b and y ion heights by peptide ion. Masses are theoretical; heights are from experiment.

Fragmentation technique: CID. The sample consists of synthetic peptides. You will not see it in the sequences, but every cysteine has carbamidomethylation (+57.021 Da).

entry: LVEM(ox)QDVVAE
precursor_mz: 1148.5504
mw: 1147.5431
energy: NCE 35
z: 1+
peaks:
  489.238: 1  # b4
  617.296: 4  # b5
  660.320: 2  # y6
  732.323: 11  # b6
  807.355: 2  # y7
  831.392: 61  # b7
  930.460: 100  # b8
  936.398: 4  # y8
  1001.497: 75  # b9

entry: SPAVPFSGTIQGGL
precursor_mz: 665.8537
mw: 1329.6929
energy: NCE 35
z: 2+
peaks:
  246.145: 3  # y3
  256.129: 11  # b3
  355.198: 48  # b4
  374.203: 6  # y4
  487.287: 4  # y5
  588.335: 3  # y6
  599.319: 14  # b6
  645.357: 4  # y7
  686.351: 4  # b7
  732.389: 10  # y8
  743.372: 1  # b8
  844.420: 4  # b9
  957.504: 12  # b10
  976.510: 100  # y10
  1085.563: 16  # b11
  1142.584: 2  # b12
  1199.605: 3  # b13

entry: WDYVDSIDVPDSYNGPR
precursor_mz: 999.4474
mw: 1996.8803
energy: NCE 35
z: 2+
peaks:
  465.177: 2  # b3
  560.257: 1  # y10²⁺
  564.245: 2  # b4
  606.299: 1  # y5
  679.272: 5  # b5
  693.331: 8  # y6
  766.304: 2  # b6
  808.358: 2  # y7
  848.894: 3  # y15²⁺
  879.388: 34  # b7
  905.411: 100  # y8
  906.408: 32  # y16²⁺
  1004.480: 8  # y9
  1093.484: 23  # b9
  1119.506: 31  # y10
  1232.591: 5  # y11
  1305.563: 1  # b11
  1319.623: 7  # y12
  1434.650: 8  # y13
  1533.718: 2  # y14
  1823.776: 1  # b16

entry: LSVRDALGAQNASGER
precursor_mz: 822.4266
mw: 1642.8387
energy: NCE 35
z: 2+
peaks:
  361.183: 2  # y3
  442.253: 2  # b9²⁺
  448.215: 10  # y4
  456.293: 17  # b4
  501.752: 4  # y10²⁺
  506.283: 4  # b10²⁺
  519.252: 10  # y5
  537.270: 2  # y11²⁺
  563.304: 6  # b11²⁺
  571.320: 73  # b5
  594.784: 2  # y12²⁺
  598.823: 4  # b12²⁺
  633.295: 15  # y6
  642.357: 12  # b6
  670.849: 2  # b14²⁺
  672.834: 10  # y13²⁺
  722.369: 23  # y14²⁺
  735.371: 6  # b15²⁺
  755.441: 25  # b7
  761.354: 21  # y7
  765.885: 8  # y15²⁺
  812.462: 42  # b8
  832.391: 12  # y8
  883.500: 15  # b9
  889.412: 58  # y9
  1002.496: 27  # y10
  1011.558: 19  # b10
  1073.533: 100  # y11
  1125.601: 12  # b11
  1188.560: 40  # y12
  1196.638: 19  # b12
  1283.670: 8  # b13
  1340.692: 6  # b14
  1469.734: 46  # b15

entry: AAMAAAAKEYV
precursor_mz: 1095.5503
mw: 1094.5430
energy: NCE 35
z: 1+
peaks:
  416.196: 5  # b5
  487.233: 19  # b6
  538.287: 12  # y4
  558.270: 25  # b7
  609.324: 9  # y5
  680.361: 9  # y6
  686.365: 9  # b8
  751.398: 6  # y7
  815.408: 95  # b9
  822.436: 3  # y8
  953.476: 4  # y9
  978.471: 100  # b10
  1024.513: 2  # y10

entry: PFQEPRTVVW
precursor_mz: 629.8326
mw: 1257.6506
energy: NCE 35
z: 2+
peaks:
  205.097: 21  # y1
  245.128: 19  # b2
  304.166: 22  # y2
  373.187: 28  # b3
  428.719: 2  # b7²⁺
  478.253: 47  # b8²⁺
  502.230: 43  # b4
  504.282: 3  # y4
  507.772: 5  # y8²⁺
  527.788: 100  # b9²⁺
  581.306: 6  # y9²⁺
  599.282: 5  # b5
  660.383: 7  # y5
  755.383: 5  # b6
  757.436: 85  # y6
  856.431: 3  # b7
  886.478: 30  # y7
  955.500: 41  # b8
  1014.537: 51  # y8
  1054.568: 57  # b9
  1161.605: 5  # y9

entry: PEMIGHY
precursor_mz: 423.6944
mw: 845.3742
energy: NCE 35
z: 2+
peaks:
  182.081: 15  # y1
  227.103: 52  # b2
  310.647: 3  # y5²⁺
  319.140: 38  # y2
  333.157: 64  # b6²⁺
  358.143: 18  # b3
  376.162: 21  # y3
  471.227: 8  # b4
  489.246: 23  # y4
  528.249: 23  # b5
  620.286: 100  # y5
  665.308: 21  # b6
  749.329: 25  # y6

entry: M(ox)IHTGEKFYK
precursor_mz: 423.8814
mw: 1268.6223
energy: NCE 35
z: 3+
peaks:
  147.113: 6  # y1
  229.126: 3  # y3²⁺
  261.127: 12  # b2
  293.173: 9  # y4²⁺
  310.176: 7  # y2
  343.152: 3  # b6²⁺
  386.205: 7  # y6²⁺
  398.186: 25  # b3
  407.200: 6  # b7²⁺
  436.729: 20  # y7²⁺
  457.245: 27  # y3
  480.734: 3  # b8²⁺
  499.233: 3  # b4
  505.259: 100  # y8²⁺
  556.255: 3  # b5
  562.266: 42  # b9²⁺
  585.340: 5  # y4
  685.297: 8  # b6
  714.382: 1  # y5
  771.404: 4  # y6
  813.392: 2  # b7
  872.451: 3  # y7

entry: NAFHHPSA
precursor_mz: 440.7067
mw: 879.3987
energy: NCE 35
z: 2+
peaks:
  177.087: 5  # y2
  186.087: 21  # b2
  274.140: 85  # y3
  274.632: 24  # y5²⁺
  304.140: 3  # b5²⁺
  333.156: 31  # b3
  348.167: 24  # y6²⁺
  352.667: 2  # b6²⁺
  383.685: 38  # y7²⁺
  396.183: 73  # b7²⁺
  411.199: 16  # y4
  470.215: 13  # b4
  548.258: 45  # y5
  607.274: 100  # b5
  695.326: 62  # y6
  766.363: 3  # y7

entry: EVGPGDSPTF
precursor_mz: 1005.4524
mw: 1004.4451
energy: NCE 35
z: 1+
peaks:
  364.187: 9  # y3
  451.219: 7  # y4
  555.241: 5  # b6
  566.246: 1  # y5
  623.267: 1  # y6
  642.273: 14  # b7
  720.320: 51  # y7
  777.341: 100  # y8
  840.373: 7  # b9

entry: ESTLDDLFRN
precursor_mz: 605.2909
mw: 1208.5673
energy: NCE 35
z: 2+
peaks:
  217.082: 3  # b2
  289.162: 66  # y2
  318.130: 3  # b3
  332.674: 3  # y5²⁺
  390.188: 3  # y6²⁺
  431.214: 4  # b4
  436.230: 100  # y3
  446.730: 4  # y7²⁺
  497.254: 22  # y8²⁺
  539.264: 66  # b9²⁺
  540.770: 18  # y9²⁺
  546.241: 9  # b5
  549.314: 48  # y4
  661.268: 3  # b6
  664.341: 45  # y5
  774.352: 18  # b7
  779.368: 82  # y6
  892.452: 12  # y7
  921.420: 12  # b8
  993.500: 10  # y8
  1077.521: 33  # b9

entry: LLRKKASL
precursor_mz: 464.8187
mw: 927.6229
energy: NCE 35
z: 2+
peaks:
  219.134: 14  # y2
  227.175: 2  # b2
  290.171: 3  # y3
  320.237: 12  # b5²⁺
  351.735: 2  # y6²⁺
  355.755: 20  # b6²⁺
  383.277: 5  # b3
  399.271: 61  # b7²⁺
  408.277: 100  # y7²⁺
  418.266: 9  # y4
  511.371: 12  # b4
  546.361: 5  # y5
  639.466: 22  # b5
  702.462: 6  # y6
  710.504: 15  # b6
  815.546: 4  # y7

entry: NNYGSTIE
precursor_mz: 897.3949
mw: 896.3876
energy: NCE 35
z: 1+
peaks:
  392.156: 21  # b3
  449.224: 19  # y4
  506.246: 26  # y5
  536.210: 19  # b5
  637.258: 28  # b6
  669.309: 86  # y6
  750.342: 100  # b7
  783.352: 9  # y7